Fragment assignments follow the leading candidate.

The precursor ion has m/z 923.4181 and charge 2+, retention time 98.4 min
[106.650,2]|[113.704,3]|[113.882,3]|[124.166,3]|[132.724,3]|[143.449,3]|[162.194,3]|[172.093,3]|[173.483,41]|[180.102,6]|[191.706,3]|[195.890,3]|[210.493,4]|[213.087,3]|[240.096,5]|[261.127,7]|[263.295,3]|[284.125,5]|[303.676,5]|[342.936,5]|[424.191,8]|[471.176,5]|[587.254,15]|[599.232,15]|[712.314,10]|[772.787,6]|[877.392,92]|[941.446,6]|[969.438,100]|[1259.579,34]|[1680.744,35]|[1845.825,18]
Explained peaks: 877.392 = y7, 1259.579 = y11, 261.127 = b2, 424.191 = b3, 587.254 = b4, 969.438 = b8, 1680.744 = b14, 941.446 = a8, 1845.825 = p, 213.087 = int. PD, 284.125 = int. PEG, 599.232 = int. PDEEQ, 712.314 = int. PDEEQL
Interpretation: LM[Oxidation]YYPEGVPDEEQLF (0.90)
Calculated monoisotopic mass: 1844.8179 Da
Backbone bonds with an ion: 5 of 14
From protein: Splicing factor ESS-2 homolog (ESS2, Q96DF8)
Residues: 224-238
Protein's organism: Homo sapiens
Observed mass: 1844.822 Da

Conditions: The sample comes from Homo sapiens. Sample details: run type: fraction series; strain: SK-N-MC expressing HLA-A*02:01; material: cells; health: Ewing sarcoma; treatment: untreated; extract: HLA class I peptides (bb7.2 immunoprecipitation); fraction: 4. A protease was not used on the sample before the peptides were measured. Spectra from Orbitrap Fusion.